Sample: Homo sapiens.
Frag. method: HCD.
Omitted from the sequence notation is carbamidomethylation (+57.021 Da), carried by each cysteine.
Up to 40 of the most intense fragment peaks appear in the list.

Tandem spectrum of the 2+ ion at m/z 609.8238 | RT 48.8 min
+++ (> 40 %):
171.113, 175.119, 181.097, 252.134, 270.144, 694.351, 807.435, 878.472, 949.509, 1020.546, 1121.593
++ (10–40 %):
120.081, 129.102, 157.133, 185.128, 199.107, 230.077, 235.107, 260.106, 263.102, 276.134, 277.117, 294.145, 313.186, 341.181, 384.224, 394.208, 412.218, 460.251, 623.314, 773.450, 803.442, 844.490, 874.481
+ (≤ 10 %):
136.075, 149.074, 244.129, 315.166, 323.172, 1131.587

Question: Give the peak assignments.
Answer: [(175.12, "y1"), (460.25, "y4"), (623.31, "y5"), (694.35, "y6"), (807.44, "y7"), (878.47, "y8"), (949.51, "y9"), (1020.55, "y10"), (1121.59, "y11"), (199.11, "b2"), (270.14, "b3"), (341.18, "b4"), (412.22, "b5"), (181.10, "b2-H2O"), (252.13, "b3-H2O"), (323.17, "b4-H2O"), (394.21, "b5-H2O"), (171.11, "a2"), (313.19, "a4"), (384.22, "a5"), (157.13, "internal AI-CO"), (185.13, "internal AI"), (235.11, "internal AY"), (244.13, "internal TAA"), (315.17, "internal TAAA"), (136.08, "immonium Y")]

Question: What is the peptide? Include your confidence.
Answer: PTAAAIAYGLDR
Est. probability: 90%

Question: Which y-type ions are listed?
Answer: y1, y4, y5, y6, y7, y8, y9, y10 and y11.

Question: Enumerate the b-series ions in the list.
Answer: b2, b3, b4 and b5.